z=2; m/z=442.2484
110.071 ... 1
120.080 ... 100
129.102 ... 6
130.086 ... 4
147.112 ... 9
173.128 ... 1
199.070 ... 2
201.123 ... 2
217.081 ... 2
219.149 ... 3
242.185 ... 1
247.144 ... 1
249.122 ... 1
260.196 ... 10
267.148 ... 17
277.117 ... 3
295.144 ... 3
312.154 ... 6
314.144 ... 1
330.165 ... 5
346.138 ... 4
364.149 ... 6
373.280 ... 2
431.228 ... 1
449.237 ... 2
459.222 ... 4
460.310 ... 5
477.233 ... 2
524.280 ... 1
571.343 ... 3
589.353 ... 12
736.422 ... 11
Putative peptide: FFESIIK (confidence 99%)
Elemental formula: C44H66N8O11; Explained intensity: 94%; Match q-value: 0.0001; Neutral mass: 882.482 Da
Matched peaks: 120.080 [Imm-F], 129.102 [y1-18], 130.086 [y1-17], 147.112 [y1], 173.128 [internal-SI-28], 199.070 [internal-ES-18], 201.123 [internal-SI], 217.081 [internal-ES], 242.185 [y2-18], 249.122 [internal-FE-28], 260.196 [y2], 267.148 [a2], 277.117 [internal-FE], 295.144 [b2], 312.154 [internal-ESI-18], 330.165 [internal-ESI], 346.138 [internal-FES-18], 364.149 [internal-FES], 373.280 [y3], 460.310 [y4], 477.233 [internal-FESI], 571.343 [y5-18], 589.353 [y5], 736.422 [y6]

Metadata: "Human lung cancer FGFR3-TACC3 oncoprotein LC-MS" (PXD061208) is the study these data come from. Derived from Homo sapiens. RIPA lysis, anti-FLAG M2 bead immunoprecipitation, FASP trypsin digestion; nanoLC (C18, 60 min gradient) on Orbitrap Exploris 480 with FAIMS (-40/-60 V), DDA HCD, label-free. Digested with trypsin. Note that the data were acquired on Orbitrap Exploris 480 with HCD fragmentation.